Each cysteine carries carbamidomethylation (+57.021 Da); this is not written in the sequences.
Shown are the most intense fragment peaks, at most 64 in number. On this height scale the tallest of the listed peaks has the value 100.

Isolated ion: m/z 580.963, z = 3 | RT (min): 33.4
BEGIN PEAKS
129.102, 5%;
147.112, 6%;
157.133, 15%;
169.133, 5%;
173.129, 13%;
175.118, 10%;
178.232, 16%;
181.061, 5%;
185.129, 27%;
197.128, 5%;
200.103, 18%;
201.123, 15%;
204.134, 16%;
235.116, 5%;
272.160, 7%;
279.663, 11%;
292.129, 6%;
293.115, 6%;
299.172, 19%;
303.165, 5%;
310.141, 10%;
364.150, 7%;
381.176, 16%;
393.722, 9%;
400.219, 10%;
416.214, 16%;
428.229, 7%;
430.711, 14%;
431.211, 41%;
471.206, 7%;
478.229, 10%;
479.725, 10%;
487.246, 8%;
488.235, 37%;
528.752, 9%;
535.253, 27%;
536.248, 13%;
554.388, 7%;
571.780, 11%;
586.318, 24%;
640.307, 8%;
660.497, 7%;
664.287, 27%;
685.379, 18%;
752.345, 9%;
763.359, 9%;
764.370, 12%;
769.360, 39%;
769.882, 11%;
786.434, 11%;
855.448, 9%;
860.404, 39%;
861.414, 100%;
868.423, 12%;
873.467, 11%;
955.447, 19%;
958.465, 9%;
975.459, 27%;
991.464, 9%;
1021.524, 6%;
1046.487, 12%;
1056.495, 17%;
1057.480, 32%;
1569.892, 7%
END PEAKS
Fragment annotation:
- y1 +K, 147.112
- y2 +G, 204.134
- y4 +PD, 416.214
- y6 +SH, 640.307
- y7 +E, 769.360
- y8 +V, 868.423
- y9 +S, 955.447
- y9++, 478.229
- y10 +T, 1056.495
- y10++, 528.752
- b4, 487.246
- b5 +V, 586.318
- b6 +V, 685.379
- b7 +T, 786.434
- b7++, 393.722
- b8 +S, 873.467
- y1-H2O, 129.102
- y5-H2O, 535.253
- y5-NH3, 536.248
- b4-H2O++, 235.116
- b8-H2O, 855.448
- b8-H2O++, 428.229
Putative peptide: LRGCVVTSVESHPDGK (almost certain, 99%)
PTMs: only the fixed ones; Formula: C72H121N23O25S; Bonds covered: 10 of 15; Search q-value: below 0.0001; Precursor neutral mass: 1739.867 Da

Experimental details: Proteins were digested with trypsin. Mass spectrometer: Orbitrap Fusion Lumos. Fragmentation method: HCD.